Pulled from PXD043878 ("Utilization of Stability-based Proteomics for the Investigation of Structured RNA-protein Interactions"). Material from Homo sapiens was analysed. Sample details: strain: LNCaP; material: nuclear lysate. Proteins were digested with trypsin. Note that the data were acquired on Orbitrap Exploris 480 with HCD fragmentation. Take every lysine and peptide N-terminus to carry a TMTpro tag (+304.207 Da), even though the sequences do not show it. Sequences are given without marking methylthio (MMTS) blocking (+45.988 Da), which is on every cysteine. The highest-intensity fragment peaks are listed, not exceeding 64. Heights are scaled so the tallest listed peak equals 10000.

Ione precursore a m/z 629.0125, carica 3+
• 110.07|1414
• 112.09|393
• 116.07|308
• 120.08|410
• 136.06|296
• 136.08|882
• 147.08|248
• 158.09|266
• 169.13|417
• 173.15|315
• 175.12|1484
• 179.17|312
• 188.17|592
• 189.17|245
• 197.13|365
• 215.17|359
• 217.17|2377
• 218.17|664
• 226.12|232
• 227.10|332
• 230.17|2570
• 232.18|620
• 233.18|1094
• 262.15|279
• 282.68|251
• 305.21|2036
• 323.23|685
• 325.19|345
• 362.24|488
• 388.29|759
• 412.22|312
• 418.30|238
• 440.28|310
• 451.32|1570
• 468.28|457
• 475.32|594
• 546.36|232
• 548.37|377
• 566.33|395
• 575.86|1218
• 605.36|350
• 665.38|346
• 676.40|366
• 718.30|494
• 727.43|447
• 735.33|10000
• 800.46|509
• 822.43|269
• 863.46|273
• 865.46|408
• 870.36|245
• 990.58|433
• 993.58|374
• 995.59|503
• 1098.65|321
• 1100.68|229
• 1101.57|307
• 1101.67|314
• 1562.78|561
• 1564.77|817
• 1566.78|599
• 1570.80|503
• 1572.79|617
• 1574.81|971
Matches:
1) GLAGKDPVQCSR [very strong, 99%]
PTMs: only the fixed ones
Formula: C67[13C]14H139N19[15N]4O23S2
Monoisotopic mass: 1884.0207 Da
Precursor mass error: -2.6 ppm
Matched intensity: 39%
Cleavages seen: 6 of 11
Fragment assignments:
112.09 → imm. R-NH3
158.09 → y(1)-NH3
175.12 → y(1)
262.15 → y(2)
305.21 → cleaved tag
325.19 → PVQ internal
362.24 → b(1)
475.32 → b(2)
546.36 → b(3)
575.86 → b(6) 2+
605.36 → GKD internal
676.40 → AGKD internal
718.30 → y(6)-NH3
735.33 → y(6)